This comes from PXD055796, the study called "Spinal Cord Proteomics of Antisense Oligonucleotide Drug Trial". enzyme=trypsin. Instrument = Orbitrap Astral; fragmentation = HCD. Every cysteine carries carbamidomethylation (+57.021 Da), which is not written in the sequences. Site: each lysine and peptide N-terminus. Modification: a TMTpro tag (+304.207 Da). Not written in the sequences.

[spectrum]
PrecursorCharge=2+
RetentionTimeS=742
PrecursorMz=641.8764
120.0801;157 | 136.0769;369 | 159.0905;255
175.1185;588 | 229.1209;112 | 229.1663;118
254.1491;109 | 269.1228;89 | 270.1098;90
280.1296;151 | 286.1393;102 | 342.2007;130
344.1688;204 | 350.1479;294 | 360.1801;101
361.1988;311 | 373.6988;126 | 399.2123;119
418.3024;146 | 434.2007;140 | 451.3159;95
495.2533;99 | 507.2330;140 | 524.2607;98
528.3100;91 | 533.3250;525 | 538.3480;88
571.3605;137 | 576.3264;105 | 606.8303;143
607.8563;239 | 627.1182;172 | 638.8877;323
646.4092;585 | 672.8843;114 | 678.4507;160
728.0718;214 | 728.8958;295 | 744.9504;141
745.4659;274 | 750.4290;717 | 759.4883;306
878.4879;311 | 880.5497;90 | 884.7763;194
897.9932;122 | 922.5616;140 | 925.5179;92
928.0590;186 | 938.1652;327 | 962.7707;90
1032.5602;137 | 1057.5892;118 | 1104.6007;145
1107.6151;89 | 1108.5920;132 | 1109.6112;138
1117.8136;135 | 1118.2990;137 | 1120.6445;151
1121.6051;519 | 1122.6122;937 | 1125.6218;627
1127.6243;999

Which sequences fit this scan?
IDLLYWR (98%)

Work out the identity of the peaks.
m/z 136.0769: Imm-Y
m/z 159.0905: Imm-W
m/z 175.1185: y1
m/z 342.2007: internal DLL
m/z 344.1688: y2-17
m/z 361.1988: y2
m/z 418.3024: b1
m/z 507.2330: y3-17
m/z 524.2607: y3
m/z 533.3250: b2
m/z 646.4092: b3
m/z 750.4290: y5
m/z 759.4883: b4
m/z 922.5616: b5

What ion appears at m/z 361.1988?
m/z: 361.1988 | Ion: y2 | Description: the last 2 residues (WR), charge 1+

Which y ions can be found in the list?
y1, y2, y3 and y5.

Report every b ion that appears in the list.
b1, b2, b3, b4 and b5.

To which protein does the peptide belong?
Reticulon-1 (RTN1, Q16799), residues 590 to 596.